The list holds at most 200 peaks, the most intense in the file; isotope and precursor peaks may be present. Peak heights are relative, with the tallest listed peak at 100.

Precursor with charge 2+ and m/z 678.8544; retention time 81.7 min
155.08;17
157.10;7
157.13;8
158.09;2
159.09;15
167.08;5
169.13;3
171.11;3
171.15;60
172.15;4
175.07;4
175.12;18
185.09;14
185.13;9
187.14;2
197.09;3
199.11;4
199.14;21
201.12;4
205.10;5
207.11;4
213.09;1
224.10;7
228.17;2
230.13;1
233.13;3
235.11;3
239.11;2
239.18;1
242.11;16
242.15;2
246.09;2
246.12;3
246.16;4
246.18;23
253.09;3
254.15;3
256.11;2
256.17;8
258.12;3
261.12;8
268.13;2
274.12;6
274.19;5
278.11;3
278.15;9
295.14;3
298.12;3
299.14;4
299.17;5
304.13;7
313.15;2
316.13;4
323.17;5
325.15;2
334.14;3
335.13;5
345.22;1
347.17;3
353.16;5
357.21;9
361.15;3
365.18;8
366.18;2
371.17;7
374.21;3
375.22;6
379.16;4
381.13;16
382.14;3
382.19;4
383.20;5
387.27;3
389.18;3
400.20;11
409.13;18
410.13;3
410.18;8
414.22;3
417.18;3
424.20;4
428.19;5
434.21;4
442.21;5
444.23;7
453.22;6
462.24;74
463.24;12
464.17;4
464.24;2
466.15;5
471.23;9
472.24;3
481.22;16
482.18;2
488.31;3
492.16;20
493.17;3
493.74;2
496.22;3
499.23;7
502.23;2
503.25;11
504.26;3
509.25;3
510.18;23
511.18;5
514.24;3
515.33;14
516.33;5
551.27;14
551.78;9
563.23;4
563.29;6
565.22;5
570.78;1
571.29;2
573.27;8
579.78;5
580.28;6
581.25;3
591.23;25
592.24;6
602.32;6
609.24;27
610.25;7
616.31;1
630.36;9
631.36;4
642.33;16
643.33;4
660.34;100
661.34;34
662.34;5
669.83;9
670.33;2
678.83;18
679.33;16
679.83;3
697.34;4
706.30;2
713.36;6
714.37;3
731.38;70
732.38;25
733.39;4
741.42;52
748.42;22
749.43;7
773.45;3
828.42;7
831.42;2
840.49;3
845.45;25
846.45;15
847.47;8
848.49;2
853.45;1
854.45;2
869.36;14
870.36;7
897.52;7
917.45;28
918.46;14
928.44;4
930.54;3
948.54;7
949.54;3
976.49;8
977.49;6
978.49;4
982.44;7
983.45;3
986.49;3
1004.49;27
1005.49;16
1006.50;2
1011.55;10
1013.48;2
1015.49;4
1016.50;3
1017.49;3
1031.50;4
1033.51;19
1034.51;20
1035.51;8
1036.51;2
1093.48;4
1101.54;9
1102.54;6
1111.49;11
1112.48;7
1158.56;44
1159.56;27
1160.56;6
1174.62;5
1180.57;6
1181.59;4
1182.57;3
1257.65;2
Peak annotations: 155.08: int. GP; 157.10: int. VG; 159.09: imm. W; 167.08: int. PS-H2O; 171.11: int. PT-CO; 171.15: a2; 172.15: a2 13C; 185.09: int. PS; 199.11: int. PT; 199.14: b2; 224.10: int. GPS-H2O; 228.17: a3; 230.13: int. WA-CO; 242.11: int. GPS; 246.12: int. SW-CO; 254.15: int. VGP; 256.11: int. SW-H2O; 256.17: b3; 258.12: int. WA; 274.12: int. SW; 278.15: y2; 298.12: int. PSM-H2O; 316.13: int. PSM; 347.17: y3-H2O; 353.16: int. PSW-H2O; 365.18: y3; 371.17: int. PSW; 417.18: int. TPSM; 428.19: int. GPSW; 442.21: int. PSWA; 444.23: y4-H2O; 462.24: y4; 463.24: y4 13C; 493.74: y9-H2O^2; 514.24: int. PTPSM; 551.27: y10^2; 551.78: y10^2 13C; 563.29: y5; 570.78: y11-H2O^2; 579.78: y11^2; 580.28: y11^2 13C; 642.33: y6-H2O; 643.33: y6-H2O 13C; 660.34: y6; 661.34: y6 13C; 662.34: y6 13C2; 713.36: y7-H2O; 714.37: y7-H2O 13C; 731.38: y7; 732.38: y7 13C; 917.45: y8; 918.46: y8 13C; 1004.49: y9; 1005.49: y9 13C; 1006.50: y9 13C2; 1101.54: y10; 1102.54: y10 13C; 1158.56: y11; 1159.56: y11 13C; 1160.56: y11 13C2
Shortlist:
1. VVGPSWAPTPSMK (0.99)
PTMs: none | Elemental formula: C62H97N15O17S | Monoisotopic mass: 1355.6908 Da | Intensity explained: 47% | Cleavages seen: 10 of 12 | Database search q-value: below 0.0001 | Precursor neutral mass: 1355.694 Da
Likely co-fragmented peptide: SSFGMNTDQLVR/2 at m/z 677.82, with 175.07: b2; 175.12: y1; 274.19: y2; 379.16: b4; 387.27: y3; 515.33: y4; 630.36: y5; 845.45: y7; 976.49: y8; 1033.51: y9

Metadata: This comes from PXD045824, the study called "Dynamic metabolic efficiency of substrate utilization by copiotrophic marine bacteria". Species in the dataset: Alteromonas macleodii and Ruegeria pomeroyi DSS-3. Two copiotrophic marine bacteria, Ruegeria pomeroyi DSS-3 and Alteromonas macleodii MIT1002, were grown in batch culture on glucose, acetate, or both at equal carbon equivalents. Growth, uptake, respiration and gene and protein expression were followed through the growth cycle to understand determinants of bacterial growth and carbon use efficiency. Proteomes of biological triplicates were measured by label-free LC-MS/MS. Experimental condition: strain: DSS-3; material: cells; medium: acetate. Enzyme: trypsin. Measured on Orbitrap Fusion.